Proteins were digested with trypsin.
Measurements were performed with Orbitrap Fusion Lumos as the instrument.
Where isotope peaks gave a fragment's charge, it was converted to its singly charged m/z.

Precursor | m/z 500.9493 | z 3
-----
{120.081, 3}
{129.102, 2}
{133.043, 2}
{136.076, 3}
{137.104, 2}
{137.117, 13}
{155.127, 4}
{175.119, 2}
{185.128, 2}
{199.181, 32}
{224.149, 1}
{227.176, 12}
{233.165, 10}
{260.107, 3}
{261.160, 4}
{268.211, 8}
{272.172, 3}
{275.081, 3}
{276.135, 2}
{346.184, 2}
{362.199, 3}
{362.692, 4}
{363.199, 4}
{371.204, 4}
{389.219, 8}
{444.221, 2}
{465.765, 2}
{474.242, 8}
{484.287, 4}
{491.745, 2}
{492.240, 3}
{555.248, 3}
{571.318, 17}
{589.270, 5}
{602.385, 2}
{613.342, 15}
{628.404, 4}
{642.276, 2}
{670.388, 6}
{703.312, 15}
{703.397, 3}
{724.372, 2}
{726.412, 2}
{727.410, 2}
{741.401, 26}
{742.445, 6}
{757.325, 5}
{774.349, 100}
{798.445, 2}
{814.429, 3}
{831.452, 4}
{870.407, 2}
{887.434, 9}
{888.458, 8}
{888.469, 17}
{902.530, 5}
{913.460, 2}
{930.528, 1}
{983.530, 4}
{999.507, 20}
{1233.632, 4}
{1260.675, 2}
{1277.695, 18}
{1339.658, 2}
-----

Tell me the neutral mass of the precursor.
With 1.00728 as the proton mass, (m/z − 1.00728) × 3 = 1499.826 Da.

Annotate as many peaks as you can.
155.127 (y1 +K(+8)), 268.211 (y2 +I), 484.287 (y4 +SE), 571.318 (y5 +S), 670.388 (y6 +V), 798.445 (y7 +Q), 1277.695 (y11), 224.149 (b2 +SK(+8)), 703.397 (b6), 831.452 (b7 +Q), 930.528 (b8 +V), 465.765 (b8 2+), 1233.632 (b11 +SSE), 137.117 (y1-H2O), 1260.675 (y11-NH3), 814.429 (b7-NH3), 902.530 (a8)

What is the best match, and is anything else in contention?
SK(+8)DK(+8)LDQVSSEIK(+8) (prob. 0.99)

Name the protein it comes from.
Very-long-chain 3-oxoacyl-CoA reductase (HSD17B12, Q53GQ0), residues 83 to 95.

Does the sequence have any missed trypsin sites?
Count: 0.

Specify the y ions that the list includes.
y1, y2, y4, y5, y6, y7 and y11.